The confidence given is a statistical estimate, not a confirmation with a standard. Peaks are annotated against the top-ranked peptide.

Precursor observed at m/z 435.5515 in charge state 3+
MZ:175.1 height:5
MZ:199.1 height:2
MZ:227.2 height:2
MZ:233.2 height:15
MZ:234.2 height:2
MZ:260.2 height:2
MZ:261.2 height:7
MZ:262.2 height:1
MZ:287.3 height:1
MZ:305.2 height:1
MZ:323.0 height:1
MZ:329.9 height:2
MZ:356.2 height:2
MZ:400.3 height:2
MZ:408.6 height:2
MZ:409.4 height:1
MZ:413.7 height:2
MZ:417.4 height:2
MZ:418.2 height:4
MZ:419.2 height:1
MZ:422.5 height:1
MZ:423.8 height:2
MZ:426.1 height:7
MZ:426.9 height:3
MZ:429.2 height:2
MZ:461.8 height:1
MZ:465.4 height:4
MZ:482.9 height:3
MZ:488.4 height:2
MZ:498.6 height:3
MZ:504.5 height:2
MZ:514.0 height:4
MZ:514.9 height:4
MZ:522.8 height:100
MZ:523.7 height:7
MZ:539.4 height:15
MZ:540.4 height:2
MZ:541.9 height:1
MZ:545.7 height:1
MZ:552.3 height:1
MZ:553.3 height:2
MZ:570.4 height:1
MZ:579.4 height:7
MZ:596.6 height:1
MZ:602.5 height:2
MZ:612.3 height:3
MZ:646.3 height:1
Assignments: 260.2 is y2 | 488.4 is y4 | 522.8 is y9^2 | 261.2 is b2 | 233.2 is a2
Sequences that fit:
1. (+42.01)-M(+15.99)AEVNVDEVIK	very weak, 35%
2. another sequence or form	moderate, 65%

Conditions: Species: Magallana gigas. Sample conditions: material: gill mitochondria; extract: phosphoprotein-enriched mitochondrial proteins. Enzyme: trypsin. Fragment tolerance: 0.5 m/z.